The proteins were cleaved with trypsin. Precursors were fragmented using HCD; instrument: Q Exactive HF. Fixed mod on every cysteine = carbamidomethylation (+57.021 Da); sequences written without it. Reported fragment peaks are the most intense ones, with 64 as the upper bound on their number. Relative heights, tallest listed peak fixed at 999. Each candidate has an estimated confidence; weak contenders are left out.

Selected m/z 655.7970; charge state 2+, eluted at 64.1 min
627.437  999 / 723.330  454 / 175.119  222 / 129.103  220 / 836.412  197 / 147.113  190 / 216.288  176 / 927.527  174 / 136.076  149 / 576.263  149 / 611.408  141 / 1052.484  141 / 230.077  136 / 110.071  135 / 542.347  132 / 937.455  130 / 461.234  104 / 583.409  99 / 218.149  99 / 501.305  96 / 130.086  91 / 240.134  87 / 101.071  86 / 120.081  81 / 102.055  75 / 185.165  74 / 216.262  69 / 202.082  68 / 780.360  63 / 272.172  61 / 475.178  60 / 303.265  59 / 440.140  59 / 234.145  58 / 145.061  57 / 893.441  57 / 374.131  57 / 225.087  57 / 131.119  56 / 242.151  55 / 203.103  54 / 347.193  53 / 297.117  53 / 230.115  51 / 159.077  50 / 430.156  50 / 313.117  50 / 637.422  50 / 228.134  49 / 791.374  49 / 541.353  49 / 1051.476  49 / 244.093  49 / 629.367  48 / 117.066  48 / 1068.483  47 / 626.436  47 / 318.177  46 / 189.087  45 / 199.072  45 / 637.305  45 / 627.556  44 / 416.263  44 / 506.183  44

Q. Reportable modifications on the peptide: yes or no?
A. None.

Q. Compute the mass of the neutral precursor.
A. 1309.579 Da, i.e. (m/z − 1.00728) × 2.

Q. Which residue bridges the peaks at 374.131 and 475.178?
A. The gap is 101.047, which matches threonine (T), residue mass 101.048.

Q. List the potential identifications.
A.
* GSNDTIFDNEAK - 99%

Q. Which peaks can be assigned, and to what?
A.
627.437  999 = ? / 723.330  454 = y6 / 175.119  222 = ? / 129.103  220 = y1-18 / 836.412  197 = y7 / 147.113  190 = y1 / 216.288  176 = ? / 927.527  174 = ? / 136.076  149 = ? / 576.263  149 = y5 / 611.408  141 = ? / 1052.484  141 = y9 / 230.077  136 = ? / 110.071  135 = ? / 542.347  132 = ? / 937.455  130 = y8 / 461.234  104 = y4 / 583.409  99 = ? / 218.149  99 = y2 / 501.305  96 = ? / 130.086  91 = y1-17 / 240.134  87 = ? / 101.071  86 = ? / 120.081  81 = imm F / 102.055  75 = imm E / 185.165  74 = ? / 216.262  69 = ? / 202.082  68 = ? / 780.360  63 = ? / 272.172  61 = ? / 475.178  60 = b5 / 303.265  59 = ? / 440.140  59 = ? / 234.145  58 = ? / 145.061  57 = b2 / 893.441  57 = ? / 374.131  57 = b4 / 225.087  57 = ? / 131.119  56 = ? / 242.151  55 = ? / 203.103  54 = ? / 347.193  53 = y3 / 297.117  53 = ? / 230.115  51 = ? / 159.077  50 = ? / 430.156  50 = internal DNEA / 313.117  50 = ? / 637.422  50 = ? / 228.134  49 = ? / 791.374  49 = ? / 541.353  49 = ? / 1051.476  49 = ? / 244.093  49 = ? / 629.367  48 = ? / 117.066  48 = a2 / 1068.483  47 = ? / 626.436  47 = ? / 318.177  46 = ? / 189.087  45 = ? / 199.072  45 = ? / 637.305  45 = ? / 627.556  44 = ? / 416.263  44 = ? / 506.183  44 = ?

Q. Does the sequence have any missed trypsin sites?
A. The peptide contains none.

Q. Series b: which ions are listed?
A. b2, b4 and b5.